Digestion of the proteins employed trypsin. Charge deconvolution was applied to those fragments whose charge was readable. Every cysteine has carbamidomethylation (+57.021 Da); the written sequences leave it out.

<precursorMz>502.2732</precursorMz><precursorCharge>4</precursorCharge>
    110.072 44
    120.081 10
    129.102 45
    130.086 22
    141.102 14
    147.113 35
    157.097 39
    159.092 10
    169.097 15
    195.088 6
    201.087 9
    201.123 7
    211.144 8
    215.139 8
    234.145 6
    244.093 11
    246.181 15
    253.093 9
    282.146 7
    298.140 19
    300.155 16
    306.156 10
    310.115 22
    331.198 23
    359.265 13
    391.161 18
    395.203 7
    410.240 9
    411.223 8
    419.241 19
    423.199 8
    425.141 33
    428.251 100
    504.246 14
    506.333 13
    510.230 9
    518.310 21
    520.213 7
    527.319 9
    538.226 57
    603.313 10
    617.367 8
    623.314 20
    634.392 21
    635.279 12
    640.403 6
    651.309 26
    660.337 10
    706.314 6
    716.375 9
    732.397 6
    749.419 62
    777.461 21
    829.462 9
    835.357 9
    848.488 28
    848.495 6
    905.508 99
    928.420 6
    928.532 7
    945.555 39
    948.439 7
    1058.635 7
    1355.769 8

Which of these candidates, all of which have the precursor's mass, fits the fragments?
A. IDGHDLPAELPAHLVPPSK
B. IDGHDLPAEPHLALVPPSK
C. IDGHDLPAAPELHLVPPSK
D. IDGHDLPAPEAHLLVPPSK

A, which is IDGHDLPAELPAHLVPPSK. Matched b and y ions per candidate: 15 for A, 12 for B, 11 for C and 10 for D.

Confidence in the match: 0.99
Assigned peaks: y_1 at 147.113; y_2 at 234.145; y_3 at 331.198; y_4 at 428.251; y_5 at 527.319; y_6 at 640.403; y_7 at 777.461; y_8 at 848.495; y_9 at 945.555; y_10 at 1058.635; y_13 at 1355.769; b_4 at 423.199; b_5 at 538.226; b_6 at 651.309; b_9 at 948.439; y_1-H2O at 129.102; y_1-NH3 at 130.086; y_3-H2O 2+ at 157.097; y_4-H2O at 410.240; y_4-NH3 at 411.223; y_9-NH3 at 928.532; b_5-H2O at 520.213; a_2 at 201.123; a_4 at 395.203; a_5 at 510.230; a_6 at 623.314; PA-CO internal at 141.102; PA internal at 169.097; GH internal at 195.088; AE internal at 201.087; LP internal at 211.144; HD internal at 253.093; PPS internal at 282.146; PAE internal at 298.140; PAH internal at 306.156; DGH internal at 310.115; LPAH internal at 419.241; DGHD internal at 425.141; PAHLV internal at 518.310; immonium H at 110.072